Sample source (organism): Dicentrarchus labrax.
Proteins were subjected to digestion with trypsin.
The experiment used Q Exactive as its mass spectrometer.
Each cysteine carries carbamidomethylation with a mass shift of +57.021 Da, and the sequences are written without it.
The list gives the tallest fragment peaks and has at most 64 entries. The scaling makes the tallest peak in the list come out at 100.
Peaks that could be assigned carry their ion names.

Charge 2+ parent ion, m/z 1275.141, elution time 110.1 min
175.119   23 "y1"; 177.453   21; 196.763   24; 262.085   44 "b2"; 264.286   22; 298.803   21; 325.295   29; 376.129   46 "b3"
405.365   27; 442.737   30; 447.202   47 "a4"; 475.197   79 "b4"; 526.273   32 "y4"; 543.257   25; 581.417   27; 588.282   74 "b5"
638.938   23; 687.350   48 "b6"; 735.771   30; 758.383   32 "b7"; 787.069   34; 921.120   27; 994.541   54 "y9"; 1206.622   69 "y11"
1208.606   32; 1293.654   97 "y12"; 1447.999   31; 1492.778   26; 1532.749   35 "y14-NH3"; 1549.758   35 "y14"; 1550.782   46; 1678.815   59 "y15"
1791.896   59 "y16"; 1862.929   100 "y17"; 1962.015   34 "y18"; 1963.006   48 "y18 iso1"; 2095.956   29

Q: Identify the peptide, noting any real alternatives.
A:
* TCNVLVALEQQSPDIAQGVHVDR | 0.99

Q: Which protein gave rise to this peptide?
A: S-adenosylmethionine synthase (mat1a, A0A8C4D966), residues 96 to 118.

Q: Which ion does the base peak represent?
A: Identity of m/z 1862.929: y17 - the last 17 residues (ALEQQSPDIAQGVHVDR), charge 1+.